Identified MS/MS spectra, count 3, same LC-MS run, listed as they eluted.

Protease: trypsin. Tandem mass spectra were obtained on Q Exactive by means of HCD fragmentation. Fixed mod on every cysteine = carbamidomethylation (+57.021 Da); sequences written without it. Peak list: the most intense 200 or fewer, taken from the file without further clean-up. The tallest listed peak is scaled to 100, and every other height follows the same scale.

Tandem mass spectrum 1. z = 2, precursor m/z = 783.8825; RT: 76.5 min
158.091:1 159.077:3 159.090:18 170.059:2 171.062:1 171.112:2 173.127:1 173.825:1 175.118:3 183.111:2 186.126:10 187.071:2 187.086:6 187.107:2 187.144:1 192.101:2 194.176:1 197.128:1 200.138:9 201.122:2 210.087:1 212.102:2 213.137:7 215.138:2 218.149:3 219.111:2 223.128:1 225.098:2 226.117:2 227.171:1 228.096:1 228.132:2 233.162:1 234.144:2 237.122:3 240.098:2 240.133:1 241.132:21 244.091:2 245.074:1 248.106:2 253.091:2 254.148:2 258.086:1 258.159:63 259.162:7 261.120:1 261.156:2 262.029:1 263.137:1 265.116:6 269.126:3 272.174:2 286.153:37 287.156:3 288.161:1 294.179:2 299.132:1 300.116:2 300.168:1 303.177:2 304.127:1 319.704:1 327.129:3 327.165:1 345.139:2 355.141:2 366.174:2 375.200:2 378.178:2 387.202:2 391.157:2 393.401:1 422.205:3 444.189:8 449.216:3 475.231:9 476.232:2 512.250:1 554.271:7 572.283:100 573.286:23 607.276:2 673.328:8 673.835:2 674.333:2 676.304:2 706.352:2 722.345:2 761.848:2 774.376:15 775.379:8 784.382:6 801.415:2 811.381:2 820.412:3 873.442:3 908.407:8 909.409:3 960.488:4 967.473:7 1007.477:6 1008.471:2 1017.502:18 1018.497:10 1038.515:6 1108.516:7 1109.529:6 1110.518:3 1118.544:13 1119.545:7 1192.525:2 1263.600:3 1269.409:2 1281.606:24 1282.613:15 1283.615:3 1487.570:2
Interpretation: DAGTLTVSDNGIGMSK isolated at M+1, 0.85
Modified residues: none
Order taken from the database: D1-A2, S8-D9, N10-I12, G13-M14, S15-K16
Peak annotations: a2 at 159.077 | b2 at 187.071 | y2 at 234.144 | b3 at 244.091 | b4-18 at 327.129 | b4 at 345.139 | y4 at 422.205 | y7 at 706.352 | precursor-18^2 at 774.376 | y9 at 908.407 | y9 13C at 909.409 | y10 at 1007.477 | y11 at 1108.516

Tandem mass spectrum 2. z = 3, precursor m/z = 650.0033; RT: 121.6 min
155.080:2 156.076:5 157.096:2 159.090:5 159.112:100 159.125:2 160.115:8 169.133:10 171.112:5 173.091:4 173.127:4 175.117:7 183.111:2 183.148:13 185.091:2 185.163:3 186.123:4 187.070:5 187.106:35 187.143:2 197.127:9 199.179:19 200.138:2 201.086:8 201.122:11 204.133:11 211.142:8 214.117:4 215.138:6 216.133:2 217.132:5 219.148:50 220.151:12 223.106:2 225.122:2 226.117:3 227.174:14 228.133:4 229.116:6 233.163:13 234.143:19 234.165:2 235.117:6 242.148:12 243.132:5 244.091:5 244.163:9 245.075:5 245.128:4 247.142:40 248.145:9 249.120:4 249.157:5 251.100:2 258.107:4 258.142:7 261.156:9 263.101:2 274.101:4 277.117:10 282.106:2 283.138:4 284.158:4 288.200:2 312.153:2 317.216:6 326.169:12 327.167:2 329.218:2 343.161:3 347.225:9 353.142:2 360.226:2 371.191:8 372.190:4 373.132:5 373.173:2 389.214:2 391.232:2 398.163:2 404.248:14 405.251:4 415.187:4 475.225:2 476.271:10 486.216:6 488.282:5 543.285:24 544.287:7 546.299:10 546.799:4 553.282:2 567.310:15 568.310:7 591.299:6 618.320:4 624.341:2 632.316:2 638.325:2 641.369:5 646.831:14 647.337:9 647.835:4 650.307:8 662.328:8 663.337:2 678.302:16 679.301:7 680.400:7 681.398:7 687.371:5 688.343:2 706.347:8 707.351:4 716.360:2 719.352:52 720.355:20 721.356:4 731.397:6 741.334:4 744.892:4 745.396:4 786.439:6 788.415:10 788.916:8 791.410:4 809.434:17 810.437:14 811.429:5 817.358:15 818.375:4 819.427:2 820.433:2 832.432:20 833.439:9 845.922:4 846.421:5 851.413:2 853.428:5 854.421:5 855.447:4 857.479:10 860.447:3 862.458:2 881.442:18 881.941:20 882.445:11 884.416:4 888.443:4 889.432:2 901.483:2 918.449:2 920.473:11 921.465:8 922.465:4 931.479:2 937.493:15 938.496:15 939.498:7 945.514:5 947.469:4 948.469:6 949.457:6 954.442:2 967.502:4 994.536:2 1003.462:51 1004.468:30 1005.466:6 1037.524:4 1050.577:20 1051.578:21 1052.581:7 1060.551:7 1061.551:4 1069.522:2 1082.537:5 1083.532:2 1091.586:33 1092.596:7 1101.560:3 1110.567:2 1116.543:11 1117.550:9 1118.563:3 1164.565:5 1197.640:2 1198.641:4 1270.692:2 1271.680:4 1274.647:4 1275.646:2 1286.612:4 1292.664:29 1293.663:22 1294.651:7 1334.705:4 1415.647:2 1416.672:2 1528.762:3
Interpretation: SVADSPVPIDIIGADELSK + a sodium ion in place of a proton (+21.982 Da) (site open), 0.90
Peak annotations: a2 at 159.112 | a2 13C at 160.115 | b2 at 187.106 | y2-18 at 216.133 | y2 at 234.143 | IGA internal at 242.148 | GAD internal at 244.091 | b3 at 258.142 | ADS internal at 274.101 | SPV internal at 284.158 | y3-18 at 329.218 | y3 at 347.225 | GADE internal at 373.132 | b4 at 373.173 | y4 at 476.271 | y5 at 591.299 | y12-17^2 at 638.325 | y12^2 at 646.831 | y12^2 13C at 647.337 | y12^2 13C2 at 647.835 | y6 at 662.328 | y6 13C at 663.337 | y13-18^2 at 687.371 | y7 at 719.352 | y7 13C at 720.355 | y7 13C2 at 721.356 | y14^2 at 744.892 | y14^2 13C at 745.396 | y15^2 at 788.415 | y15^2 13C at 788.916 | y8 at 832.432 | y8 13C at 833.439 | y16^2 at 845.922 | y16^2 13C at 846.421 | y17^2 at 881.442 | y17^2 13C at 881.941 | y17^2 13C2 at 882.445 | y9 at 945.514 | b10 at 1003.462 | b10 13C at 1004.468 | b10 13C2 at 1005.466 | y10 at 1082.537 | y10 13C at 1083.532 | b11 at 1116.543 | b11 13C at 1117.550 | b11 13C2 at 1118.563 | y12-18 at 1274.647 | y12-18 13C at 1275.646 | y12 at 1292.664 | y12 13C at 1293.663

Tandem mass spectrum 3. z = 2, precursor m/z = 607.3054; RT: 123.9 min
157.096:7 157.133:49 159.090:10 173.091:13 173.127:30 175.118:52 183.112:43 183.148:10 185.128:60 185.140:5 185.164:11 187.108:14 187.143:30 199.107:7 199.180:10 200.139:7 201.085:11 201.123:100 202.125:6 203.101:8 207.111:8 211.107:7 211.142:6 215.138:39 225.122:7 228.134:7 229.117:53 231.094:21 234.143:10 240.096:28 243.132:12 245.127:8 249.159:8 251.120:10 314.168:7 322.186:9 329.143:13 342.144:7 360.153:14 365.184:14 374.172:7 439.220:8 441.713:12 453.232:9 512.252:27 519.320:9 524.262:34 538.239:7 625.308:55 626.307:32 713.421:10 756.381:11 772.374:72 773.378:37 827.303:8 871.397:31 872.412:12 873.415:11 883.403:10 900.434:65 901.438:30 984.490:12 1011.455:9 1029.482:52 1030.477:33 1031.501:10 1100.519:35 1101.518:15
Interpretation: EVIDLMFMSK isolated at M+1, 0.99
Modified residues: none
Order taken from the database: E1-V2, L5-M6, S9-K10
Peak annotations: a2 at 201.123 | a2 13C at 202.125 | b2-18 at 211.107 | b2 at 229.117 | y2 at 234.143 | y3 at 365.184 | b4-18 at 439.220 | y4 at 512.252 | y6 at 756.381 | y7 at 871.397 | y8 at 984.490